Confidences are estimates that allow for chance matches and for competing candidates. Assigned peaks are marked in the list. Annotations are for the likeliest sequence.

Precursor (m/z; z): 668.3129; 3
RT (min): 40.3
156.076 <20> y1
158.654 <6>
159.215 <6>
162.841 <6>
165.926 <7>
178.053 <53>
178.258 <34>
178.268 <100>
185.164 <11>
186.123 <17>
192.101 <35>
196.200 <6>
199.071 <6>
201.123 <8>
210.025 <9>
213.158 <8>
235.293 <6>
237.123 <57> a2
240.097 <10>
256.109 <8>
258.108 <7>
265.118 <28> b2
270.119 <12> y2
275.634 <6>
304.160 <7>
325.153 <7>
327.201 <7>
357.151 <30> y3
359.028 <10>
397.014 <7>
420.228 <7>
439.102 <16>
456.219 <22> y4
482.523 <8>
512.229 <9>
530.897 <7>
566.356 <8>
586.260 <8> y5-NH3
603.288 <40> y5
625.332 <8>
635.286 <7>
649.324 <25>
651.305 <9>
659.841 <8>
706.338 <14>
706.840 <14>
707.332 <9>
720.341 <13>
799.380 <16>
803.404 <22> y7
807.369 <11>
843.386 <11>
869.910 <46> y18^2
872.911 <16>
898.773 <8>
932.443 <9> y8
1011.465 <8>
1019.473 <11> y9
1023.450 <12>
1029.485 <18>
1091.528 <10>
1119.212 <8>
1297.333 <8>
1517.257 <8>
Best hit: YTPSGHAGAAASESLFVSNH
Conf.: 90%
Lower-ranked matches: none
Mods: none; Formula: C87H127N25O30; Monoisotopic mass: 2001.9181 Da; Error: -0.6 ppm; Share of listed intensity explained: 31%; Bonds covered: 9 of 19; Order not fixed by the main ion series: Y1-T2, P3-A11, S14-L15

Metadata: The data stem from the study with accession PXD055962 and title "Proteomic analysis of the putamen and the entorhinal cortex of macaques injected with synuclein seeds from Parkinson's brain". Conditions of this sample: organism: Papio (baboon). Proteins were subjected to digestion with trypsin. Fragmentation was carried out by HCD, with Orbitrap Fusion Lumos as the instrument.